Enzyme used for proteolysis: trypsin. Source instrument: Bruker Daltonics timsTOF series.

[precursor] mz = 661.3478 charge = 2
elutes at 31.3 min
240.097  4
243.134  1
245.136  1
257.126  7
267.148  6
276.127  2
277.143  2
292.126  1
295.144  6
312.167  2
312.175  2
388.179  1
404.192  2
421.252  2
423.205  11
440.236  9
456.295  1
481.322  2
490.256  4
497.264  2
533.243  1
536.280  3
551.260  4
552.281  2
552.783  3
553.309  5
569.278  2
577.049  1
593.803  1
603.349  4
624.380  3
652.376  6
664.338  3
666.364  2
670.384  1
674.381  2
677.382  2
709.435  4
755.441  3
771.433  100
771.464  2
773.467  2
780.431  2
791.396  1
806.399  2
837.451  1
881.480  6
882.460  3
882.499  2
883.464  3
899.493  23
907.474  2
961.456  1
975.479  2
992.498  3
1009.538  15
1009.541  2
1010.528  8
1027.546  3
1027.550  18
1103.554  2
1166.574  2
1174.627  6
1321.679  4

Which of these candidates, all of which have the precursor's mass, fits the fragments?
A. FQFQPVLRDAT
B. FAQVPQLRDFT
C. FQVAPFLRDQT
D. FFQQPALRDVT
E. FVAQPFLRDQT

Candidate D: FFQQPALRDVT. Matched b and y ions per candidate: 6 for A, 1 for B, 1 for C, 12 for D and 1 for E.

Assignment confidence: confident, 99%
Interpreted peaks: y7+ (771.43), y8+ (899.49), y9+ (1027.55), b3+ (423.21), y9-NH3+ (1010.53), internal QQ (257.13), internal PALRDV (652.38), a2+ (267.15), y8-H2O+ (881.48), y10+ (1174.63), b2+ (295.14), internal PALRD (553.31), b4+ (551.26), y5+ (603.35), precursor+ (1321.68), y4+ (490.26), y8-NH3+ isotope (883.46), y8-NH3+ (882.46), y6+ (674.38), b9++ (552.28), b9+ (1103.55), internal FQQ (404.19), y9-H2O+ (1009.54), b4-H2O+ (533.24)